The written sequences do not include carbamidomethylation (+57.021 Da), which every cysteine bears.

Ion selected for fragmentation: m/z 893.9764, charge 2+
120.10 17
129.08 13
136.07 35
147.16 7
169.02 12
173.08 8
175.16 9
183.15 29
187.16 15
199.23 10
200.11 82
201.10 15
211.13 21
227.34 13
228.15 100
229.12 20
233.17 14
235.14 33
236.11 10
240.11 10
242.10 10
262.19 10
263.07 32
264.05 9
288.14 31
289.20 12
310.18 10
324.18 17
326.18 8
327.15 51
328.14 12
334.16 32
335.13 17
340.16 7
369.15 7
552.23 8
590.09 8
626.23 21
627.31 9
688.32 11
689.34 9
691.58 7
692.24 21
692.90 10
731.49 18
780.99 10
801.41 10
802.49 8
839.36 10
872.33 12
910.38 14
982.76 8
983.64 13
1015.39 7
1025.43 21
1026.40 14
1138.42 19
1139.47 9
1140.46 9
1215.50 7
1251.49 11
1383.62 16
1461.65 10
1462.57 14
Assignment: YVAAPAAENVIVWDLR - 90%
Modified residues: none; Explained intensity: 17%; Protein match: GH01043p (Dmel\CG8064, Q9VE98); Precursor neutral mass: 1785.938 Da; Order not fixed by the main ion series: Y1-V2, A4-V10, V12-D14
Ions assigned: 175.16 -> y1, 235.14 -> a2, 263.07 -> b2, 288.14 -> y2, 334.16 -> b3, 626.23 -> b7-H2O, 627.31 -> b7-H2O M+1, 688.32 -> y5, 801.41 -> y6

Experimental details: Species in the dataset: Drosophila melanogaster and Homo sapiens. Proteins were subjected to digestion with trypsin. Analysis was carried out on Orbitrap Fusion. Expect fragment mass errors of up to 0.5 m/z.